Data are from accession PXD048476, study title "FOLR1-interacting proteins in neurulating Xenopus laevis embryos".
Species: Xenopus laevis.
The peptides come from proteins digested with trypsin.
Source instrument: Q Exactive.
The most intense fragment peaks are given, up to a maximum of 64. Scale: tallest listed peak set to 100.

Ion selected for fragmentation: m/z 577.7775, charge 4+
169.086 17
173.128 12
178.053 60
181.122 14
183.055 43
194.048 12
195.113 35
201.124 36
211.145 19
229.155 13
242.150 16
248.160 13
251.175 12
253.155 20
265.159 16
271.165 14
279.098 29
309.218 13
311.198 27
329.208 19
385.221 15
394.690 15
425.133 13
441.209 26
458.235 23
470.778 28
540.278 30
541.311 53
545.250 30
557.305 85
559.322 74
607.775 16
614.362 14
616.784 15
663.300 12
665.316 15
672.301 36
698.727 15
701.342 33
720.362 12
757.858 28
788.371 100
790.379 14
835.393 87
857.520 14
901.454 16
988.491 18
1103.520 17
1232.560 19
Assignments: 788.371: y7, 835.393: b7, 557.305: b5, 672.301: y12-NH3^2, 201.124: internal SI, 701.342: y6, 540.278: b5-NH3, 545.250: y4, 279.098: internal YD, 441.209: b4-NH3, 458.235: b4, 1232.560: y11, 988.491: y9, 1103.520: y10, 901.454: y8, 242.150: internal LQ, 607.775: y11-H2O^2, 385.221: y3, 616.784: y11^2, 394.690: y7^2, 248.160: y2, 173.128: internal SI-CO, 720.362: b6
Hits: {"KSQNVYDLQEDSISGVC[+57.0215]HTK": 0.99}
Mods: carbamidomethylation on C17; Molecular formula: C96H154N28O36S; Monoisotopic mass: 2307.0801 Da; Error: +0.3 ppm; Share of listed intensity explained: 53%; Cleavages seen: 13 of 19; Neutral mass: 2307.081 Da